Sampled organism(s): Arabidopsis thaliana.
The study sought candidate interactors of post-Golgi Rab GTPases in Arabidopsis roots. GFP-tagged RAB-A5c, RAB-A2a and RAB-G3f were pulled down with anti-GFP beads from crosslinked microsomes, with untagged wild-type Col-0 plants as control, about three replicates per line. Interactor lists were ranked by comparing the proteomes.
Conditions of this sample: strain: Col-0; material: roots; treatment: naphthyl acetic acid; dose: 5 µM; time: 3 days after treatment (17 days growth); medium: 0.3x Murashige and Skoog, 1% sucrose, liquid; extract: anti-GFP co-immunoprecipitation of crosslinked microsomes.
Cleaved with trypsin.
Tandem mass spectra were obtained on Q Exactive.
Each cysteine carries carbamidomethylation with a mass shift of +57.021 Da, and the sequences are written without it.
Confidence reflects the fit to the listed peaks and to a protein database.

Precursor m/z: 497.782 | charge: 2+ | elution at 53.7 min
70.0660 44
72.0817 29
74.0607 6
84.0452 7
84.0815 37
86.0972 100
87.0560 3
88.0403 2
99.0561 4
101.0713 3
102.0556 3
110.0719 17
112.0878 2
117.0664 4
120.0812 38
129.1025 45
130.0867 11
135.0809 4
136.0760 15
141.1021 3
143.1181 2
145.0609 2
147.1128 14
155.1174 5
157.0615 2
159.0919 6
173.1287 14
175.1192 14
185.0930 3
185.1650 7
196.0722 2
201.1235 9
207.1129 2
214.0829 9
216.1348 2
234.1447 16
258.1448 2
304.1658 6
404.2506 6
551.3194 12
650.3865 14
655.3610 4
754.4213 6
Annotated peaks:
  147.1128 y1 +K
  234.1447 y2 +S
  404.2506 y4 +GL
  551.3194 y5 +F
  650.3865 y6 +V
  145.0609 b2 +GS
  129.1025 y1-H2O
  130.0867 y1-NH3
  216.1348 y2-H2O
  214.0829 b3-H2O
  117.0664 a2
  173.1287 int(SI-CO)
  201.1235 int(SI)
  258.1448 int(GLS)
  304.1658 int(VFG)
  72.0817 imm. V
  84.0815 imm. K-NH3
  86.0972 imm. L/I
  120.0812 imm. F
Suggested sequence: GSSIVFGLSK
Reliability: 0.99
Not ruled out: n/a
Elemental formula: C45H75N11O14
Explained intensity: 69%